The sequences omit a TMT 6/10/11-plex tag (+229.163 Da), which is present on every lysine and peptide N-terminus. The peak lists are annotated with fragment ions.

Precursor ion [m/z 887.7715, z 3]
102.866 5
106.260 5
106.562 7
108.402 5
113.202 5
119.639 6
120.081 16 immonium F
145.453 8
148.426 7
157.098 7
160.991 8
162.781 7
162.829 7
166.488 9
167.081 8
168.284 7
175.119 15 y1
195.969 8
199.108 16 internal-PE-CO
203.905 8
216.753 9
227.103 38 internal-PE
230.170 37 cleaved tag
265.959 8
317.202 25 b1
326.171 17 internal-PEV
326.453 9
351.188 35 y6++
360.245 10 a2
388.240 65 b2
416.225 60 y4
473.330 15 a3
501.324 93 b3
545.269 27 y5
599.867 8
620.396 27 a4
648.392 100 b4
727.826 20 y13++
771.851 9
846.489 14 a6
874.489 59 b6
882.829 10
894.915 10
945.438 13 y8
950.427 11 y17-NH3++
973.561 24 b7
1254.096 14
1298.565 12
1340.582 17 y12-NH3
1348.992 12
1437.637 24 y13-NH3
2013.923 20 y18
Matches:
#1 SALFPEVFSPPAEDEDREPGSR	99%
Modifications: only the fixed ones; Monoisotopic mass: 2660.2921 Da; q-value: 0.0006; Residues the ladder does not order: P5-E6, F8-S9, P10-D14, E15-D16, P19-S21

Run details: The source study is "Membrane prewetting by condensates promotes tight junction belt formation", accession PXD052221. Sample organism: Canis lupus familiaris. Sample conditions: strain: MDCK-II. The protease here was trypsin. Mass spectrometer: Orbitrap Fusion Lumos.